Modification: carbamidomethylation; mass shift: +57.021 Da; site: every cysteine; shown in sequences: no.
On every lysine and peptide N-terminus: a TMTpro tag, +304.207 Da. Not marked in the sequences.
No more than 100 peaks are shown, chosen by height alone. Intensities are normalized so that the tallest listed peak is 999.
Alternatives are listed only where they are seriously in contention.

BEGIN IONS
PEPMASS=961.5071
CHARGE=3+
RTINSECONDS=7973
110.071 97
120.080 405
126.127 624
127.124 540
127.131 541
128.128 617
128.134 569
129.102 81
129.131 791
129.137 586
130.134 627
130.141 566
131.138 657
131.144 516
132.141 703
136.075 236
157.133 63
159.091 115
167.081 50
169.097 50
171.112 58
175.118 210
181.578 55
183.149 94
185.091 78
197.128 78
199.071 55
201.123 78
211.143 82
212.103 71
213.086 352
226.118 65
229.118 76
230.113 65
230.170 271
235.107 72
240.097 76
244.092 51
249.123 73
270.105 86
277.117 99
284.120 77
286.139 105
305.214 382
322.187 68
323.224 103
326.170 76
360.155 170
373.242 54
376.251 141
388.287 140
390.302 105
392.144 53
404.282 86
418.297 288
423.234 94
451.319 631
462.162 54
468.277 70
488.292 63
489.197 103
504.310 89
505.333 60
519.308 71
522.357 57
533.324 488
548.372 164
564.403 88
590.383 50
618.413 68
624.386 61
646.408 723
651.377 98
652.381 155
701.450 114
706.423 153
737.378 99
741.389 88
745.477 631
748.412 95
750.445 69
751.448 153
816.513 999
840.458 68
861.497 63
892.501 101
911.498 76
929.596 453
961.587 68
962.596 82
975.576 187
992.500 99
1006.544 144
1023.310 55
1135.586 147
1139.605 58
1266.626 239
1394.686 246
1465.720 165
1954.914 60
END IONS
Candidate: LDLVAIPDFEAGAMENWGLLTFR
Chance of being right: 99%
Alternatives: n/a
Elemental formula: C127[13C]7H205N29[15N]2O37S
Matched intensity: 74%
Cleavages seen: 16 of 22
Species: Mus musculus
Marked peaks: 120.080 is F immonium; 126.127 is tag reporter; 127.124 is tag reporter; 127.131 is tag reporter; 128.128 is tag reporter; 128.134 is tag reporter; 129.131 is tag reporter; 129.137 is tag reporter; 130.134 is tag reporter; 130.141 is tag reporter; 131.138 is tag reporter; 131.144 is tag reporter; 132.141 is tag reporter; 159.091 is W immonium; 171.112 is internal VA; 175.118 is y1; 183.149 is internal IP-28; 185.091 is internal PD-28; 201.123 is internal DL-28; 211.143 is internal IP; 213.086 is internal PD; 229.118 is internal DL; 244.092 is internal EN; 249.123 is internal TF; 277.117 is internal FE; 305.214 is whole tag; 322.187 is y2; 326.170 is internal IPD; 360.155 is internal PDF; 390.302 is a1; 392.144 is internal DFE; 418.297 is b1; 423.234 is y3; 489.197 is internal PDFE; 505.333 is a2; 533.324 is b2; 618.413 is a3; 646.408 is b3; 706.423 is y6; 745.477 is b4; 816.513 is b5; 892.501 is y7; 929.596 is b6; 1006.544 is y8; 1135.586 is y9; 1266.626 is y10; 1394.686 is y12; 1465.720 is y13

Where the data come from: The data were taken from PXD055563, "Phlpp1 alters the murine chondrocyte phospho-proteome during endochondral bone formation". The sample was sourced from Mus musculus. Sample conditions: material: chondrocytes; extract: total protein (unenriched); fraction: 01. The protein sample was treated with trypsin for digestion. The measurements were made on Orbitrap Fusion Lumos.